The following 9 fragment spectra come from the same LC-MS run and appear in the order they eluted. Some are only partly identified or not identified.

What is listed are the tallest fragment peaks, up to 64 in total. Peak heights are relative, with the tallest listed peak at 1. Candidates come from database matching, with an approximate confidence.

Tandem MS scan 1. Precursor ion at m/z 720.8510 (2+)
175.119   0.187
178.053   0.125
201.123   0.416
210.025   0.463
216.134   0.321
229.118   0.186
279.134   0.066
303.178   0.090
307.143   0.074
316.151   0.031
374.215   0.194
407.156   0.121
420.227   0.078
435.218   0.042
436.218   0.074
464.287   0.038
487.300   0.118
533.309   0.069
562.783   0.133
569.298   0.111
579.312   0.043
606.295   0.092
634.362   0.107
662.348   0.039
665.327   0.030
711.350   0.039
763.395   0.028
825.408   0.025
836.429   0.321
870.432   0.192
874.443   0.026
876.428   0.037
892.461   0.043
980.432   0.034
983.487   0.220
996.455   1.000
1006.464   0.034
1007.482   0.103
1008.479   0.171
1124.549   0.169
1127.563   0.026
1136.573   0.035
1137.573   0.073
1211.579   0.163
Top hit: DLSKC(+57.02)DSFIAQR isolated at M+1 [0.99]
Ion assignments: y1 at 175.119 | a2 at 201.123 | internal SK at 216.134 | b2 at 229.118 | y2 at 303.178 | b3 at 316.151 | y3 at 374.215 | y4 at 487.300 | y9^2 at 562.783 | y10^2 at 606.295 | y5 at 634.362 | precursor-18^2 at 711.350 | y7 at 836.429 | y8 at 996.455 | y9 at 1124.549 | y10 at 1211.579

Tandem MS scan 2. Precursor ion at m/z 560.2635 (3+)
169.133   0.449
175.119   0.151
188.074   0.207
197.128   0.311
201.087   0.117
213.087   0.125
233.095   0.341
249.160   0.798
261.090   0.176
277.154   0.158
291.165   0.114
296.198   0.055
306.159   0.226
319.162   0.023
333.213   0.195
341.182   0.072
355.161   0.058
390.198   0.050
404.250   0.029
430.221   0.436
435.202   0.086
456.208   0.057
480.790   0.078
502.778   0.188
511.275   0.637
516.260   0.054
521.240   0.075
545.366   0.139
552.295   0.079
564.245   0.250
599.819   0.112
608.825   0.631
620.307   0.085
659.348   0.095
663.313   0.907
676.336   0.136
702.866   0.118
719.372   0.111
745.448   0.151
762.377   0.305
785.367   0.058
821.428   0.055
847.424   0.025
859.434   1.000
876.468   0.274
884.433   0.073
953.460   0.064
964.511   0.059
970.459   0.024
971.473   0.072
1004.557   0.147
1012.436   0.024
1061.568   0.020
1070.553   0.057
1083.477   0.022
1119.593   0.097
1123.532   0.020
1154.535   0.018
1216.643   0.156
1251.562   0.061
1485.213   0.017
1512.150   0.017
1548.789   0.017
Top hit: no confident match

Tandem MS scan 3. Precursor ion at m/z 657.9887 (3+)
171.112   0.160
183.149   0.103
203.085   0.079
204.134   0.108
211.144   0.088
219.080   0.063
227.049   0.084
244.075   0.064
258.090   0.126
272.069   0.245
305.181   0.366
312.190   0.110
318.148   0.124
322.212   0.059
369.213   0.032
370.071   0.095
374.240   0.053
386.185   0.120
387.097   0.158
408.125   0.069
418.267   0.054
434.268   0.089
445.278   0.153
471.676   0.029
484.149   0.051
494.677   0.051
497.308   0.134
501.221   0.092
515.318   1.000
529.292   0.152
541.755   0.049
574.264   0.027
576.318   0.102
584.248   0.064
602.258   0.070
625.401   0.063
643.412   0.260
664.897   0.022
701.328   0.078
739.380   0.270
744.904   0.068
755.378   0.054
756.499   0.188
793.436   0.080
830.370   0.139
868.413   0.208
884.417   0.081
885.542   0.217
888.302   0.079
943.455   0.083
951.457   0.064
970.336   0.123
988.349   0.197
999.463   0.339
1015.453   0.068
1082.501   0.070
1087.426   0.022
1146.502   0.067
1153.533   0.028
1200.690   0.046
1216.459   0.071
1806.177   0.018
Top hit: C(+57.02)Q(-17.03)DPC(+57.02)KDTVEIKPITGK [0.75]
Ion assignments: internal PI-28 at 183.149 | y2 at 204.134 | internal PI at 211.144 | a2 at 244.075 | internal PC(+57.02) at 258.090 | b2 at 272.069 | y3 at 305.181 | internal PIT at 312.190 | y6^2 at 322.212 | internal PITG at 369.213 | b3-17 at 370.071 | internal PC(+57.02)K at 386.185 | b3 at 387.097 | y4 at 418.267 | y8-18^2 at 434.268 | b4 at 484.149 | b8^2 at 494.677 | y5-18 at 497.308 | y5 at 515.318 | y14^3 at 529.292 | internal PC(+57.02)KDT at 602.258 | y6-18 at 625.401 | y6 at 643.412 | y12^2 at 664.897 | internal PC(+57.02)KDTV at 701.328 | y13^2 at 744.904 | y7 at 756.499 | y14^2 at 793.436 | y8 at 885.542 | b8-18 at 970.336 | b8 at 988.349 | b9 at 1087.426 | y11 at 1200.690 | b10 at 1216.459

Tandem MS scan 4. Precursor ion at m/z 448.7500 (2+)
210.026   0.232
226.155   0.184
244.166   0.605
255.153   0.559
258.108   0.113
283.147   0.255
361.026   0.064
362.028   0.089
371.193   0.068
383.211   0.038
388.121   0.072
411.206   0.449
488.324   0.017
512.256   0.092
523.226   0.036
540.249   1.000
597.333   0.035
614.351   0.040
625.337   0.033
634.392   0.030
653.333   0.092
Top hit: unassigned

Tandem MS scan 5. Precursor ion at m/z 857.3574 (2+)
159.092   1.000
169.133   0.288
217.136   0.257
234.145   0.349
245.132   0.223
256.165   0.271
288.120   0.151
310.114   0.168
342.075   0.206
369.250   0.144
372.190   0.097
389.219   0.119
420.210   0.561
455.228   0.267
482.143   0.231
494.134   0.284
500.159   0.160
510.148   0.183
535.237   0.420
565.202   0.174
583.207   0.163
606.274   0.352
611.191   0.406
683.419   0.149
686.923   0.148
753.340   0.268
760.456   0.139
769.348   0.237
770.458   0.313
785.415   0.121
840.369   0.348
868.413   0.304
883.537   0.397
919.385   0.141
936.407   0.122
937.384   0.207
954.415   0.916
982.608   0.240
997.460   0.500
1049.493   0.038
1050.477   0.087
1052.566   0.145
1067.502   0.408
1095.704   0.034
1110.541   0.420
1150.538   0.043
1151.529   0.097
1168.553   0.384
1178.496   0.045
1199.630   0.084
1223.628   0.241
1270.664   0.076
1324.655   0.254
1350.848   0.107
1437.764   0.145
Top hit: unidentified

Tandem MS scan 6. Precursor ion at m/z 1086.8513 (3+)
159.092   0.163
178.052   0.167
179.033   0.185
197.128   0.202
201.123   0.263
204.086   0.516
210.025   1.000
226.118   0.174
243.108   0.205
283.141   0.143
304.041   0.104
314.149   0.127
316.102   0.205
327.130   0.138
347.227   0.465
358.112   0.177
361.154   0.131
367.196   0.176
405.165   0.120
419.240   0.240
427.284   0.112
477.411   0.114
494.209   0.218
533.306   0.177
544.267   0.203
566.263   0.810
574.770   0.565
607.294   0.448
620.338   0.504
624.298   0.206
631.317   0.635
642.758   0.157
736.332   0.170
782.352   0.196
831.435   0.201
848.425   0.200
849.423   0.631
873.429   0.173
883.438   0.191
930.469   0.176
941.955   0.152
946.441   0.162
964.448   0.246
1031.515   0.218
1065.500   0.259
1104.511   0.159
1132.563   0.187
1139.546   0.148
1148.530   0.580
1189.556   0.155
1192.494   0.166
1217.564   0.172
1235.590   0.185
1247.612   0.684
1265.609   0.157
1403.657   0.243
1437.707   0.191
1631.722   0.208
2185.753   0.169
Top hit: NNQHIELDTTVITFNNGEDATYFSWSLK isolated at M+1 [0.95]
Ion assignments: Imm-W at 159.092 | internal TV at 201.123 | internal NQ at 243.108 | y3 at 347.227 | b4 at 494.209 | y4 at 533.306 | b10-18^2 at 574.770 | b5 at 607.294 | y5 at 620.338 | b11-18^2 at 624.298 | b6 at 736.332 | b7 at 849.423 | y7 at 930.469 | b8-18 at 946.441 | b8 at 964.448 | y8 at 1031.515 | b9 at 1065.500 | b10-18 at 1148.530 | y10 at 1217.564 | b11-18 at 1247.612 | b11 at 1265.609 | y12 at 1403.657 | y14 at 1631.722

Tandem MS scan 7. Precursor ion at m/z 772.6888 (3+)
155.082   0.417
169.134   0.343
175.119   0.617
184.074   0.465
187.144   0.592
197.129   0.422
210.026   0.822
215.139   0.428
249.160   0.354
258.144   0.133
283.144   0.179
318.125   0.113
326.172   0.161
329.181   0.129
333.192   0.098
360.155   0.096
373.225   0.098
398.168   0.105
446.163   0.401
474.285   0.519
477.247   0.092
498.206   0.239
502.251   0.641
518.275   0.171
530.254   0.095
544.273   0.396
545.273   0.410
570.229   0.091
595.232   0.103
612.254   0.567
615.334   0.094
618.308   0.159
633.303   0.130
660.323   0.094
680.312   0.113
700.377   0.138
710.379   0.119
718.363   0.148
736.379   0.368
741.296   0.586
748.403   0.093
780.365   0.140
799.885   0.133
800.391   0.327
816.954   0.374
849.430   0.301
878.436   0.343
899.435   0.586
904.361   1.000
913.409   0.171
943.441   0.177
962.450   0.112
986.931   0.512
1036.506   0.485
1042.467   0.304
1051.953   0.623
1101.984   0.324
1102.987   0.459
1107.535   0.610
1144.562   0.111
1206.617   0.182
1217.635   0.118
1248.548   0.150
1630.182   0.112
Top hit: ITEFNTLLDETLYENYC(+57.02)R, carrying a sodium ion in place of a proton (+21.982 Da) at an undetermined site [0.90]
Ion assignments: y1 at 175.119 | a2 at 187.144 | b2-18 at 197.129 | b2 at 215.139 | y2-17 at 318.125 | b3-18 at 326.172 | internal NTL at 329.181 | y3 at 498.206 | y4-17 at 595.232 | y4 at 612.254 | y5 at 741.296 | y6 at 904.361 | y14^2 at 913.409 | y15^2 at 986.931 | y16-18^2 at 1042.467 | y17^2 at 1101.984

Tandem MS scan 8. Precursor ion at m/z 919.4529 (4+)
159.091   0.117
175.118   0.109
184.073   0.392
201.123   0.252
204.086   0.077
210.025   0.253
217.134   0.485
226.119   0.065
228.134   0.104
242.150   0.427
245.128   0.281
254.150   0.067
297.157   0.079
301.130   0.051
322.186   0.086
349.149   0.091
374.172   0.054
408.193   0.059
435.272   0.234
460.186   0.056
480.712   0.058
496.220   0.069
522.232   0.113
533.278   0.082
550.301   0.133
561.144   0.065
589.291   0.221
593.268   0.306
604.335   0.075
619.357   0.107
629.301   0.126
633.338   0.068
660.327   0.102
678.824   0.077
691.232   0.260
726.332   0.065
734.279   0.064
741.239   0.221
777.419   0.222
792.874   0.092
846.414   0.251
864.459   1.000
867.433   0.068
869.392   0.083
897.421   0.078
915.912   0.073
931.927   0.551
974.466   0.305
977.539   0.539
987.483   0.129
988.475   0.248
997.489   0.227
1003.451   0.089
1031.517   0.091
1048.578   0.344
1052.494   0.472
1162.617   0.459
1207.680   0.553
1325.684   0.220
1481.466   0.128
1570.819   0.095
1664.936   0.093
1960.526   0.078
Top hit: LQYQKNPDMHTIDYDLQPFYNAISNLDIFR isolated at M+2 [0.99]
Ion assignments: y1 at 175.118 | internal IS at 201.123 | internal PF-28 at 217.134 | internal QP at 226.119 | internal NL at 228.134 | b2 at 242.150 | internal PF at 245.128 | y2 at 322.186 | internal YNA at 349.149 | internal PFY at 408.193 | y3 at 435.272 | internal FYNA at 496.220 | internal PFYN at 522.232 | b4 at 533.278 | y4 at 550.301 | internal PFYNA at 593.268 | b11^2 at 678.824 | y6 at 777.419 | b13^2 at 792.874 | y7 at 864.459 | b15^2 at 931.927 | y8 at 977.539 | b8 at 987.483 | b16^2 at 988.475 | y9 at 1048.578 | b17^2 at 1052.494 | y10 at 1162.617 | y11 at 1325.684

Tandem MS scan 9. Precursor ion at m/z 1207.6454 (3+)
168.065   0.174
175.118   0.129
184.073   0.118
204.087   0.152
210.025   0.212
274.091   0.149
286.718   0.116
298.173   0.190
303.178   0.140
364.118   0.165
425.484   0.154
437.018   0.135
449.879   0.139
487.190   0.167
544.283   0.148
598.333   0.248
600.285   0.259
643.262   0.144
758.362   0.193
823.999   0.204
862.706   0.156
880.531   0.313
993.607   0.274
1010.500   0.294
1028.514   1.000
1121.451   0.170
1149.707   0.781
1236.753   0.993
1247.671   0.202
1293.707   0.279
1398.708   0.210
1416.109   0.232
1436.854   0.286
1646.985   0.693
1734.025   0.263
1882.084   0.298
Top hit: LYAHLSQSQPM(+15.99)QNLLFSPISISGVLTHLLLGAR [0.85]
Ion assignments: y1 at 175.118 | internal SPI at 298.173 | y3 at 303.178 | b5 at 598.333 | y16^2 at 823.999 | y8 at 880.531 | b9-18 at 1010.500 | b9 at 1028.514 | y11 at 1149.707 | y14 at 1436.854 | y16 at 1646.985 | y17 at 1734.025

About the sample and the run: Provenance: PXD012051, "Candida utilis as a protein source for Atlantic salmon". Organism: Salmo salar. Recorded for this sample: material: blood plasma. The protein sample was treated with trypsin for digestion. Spectra were acquired on Q Exactive.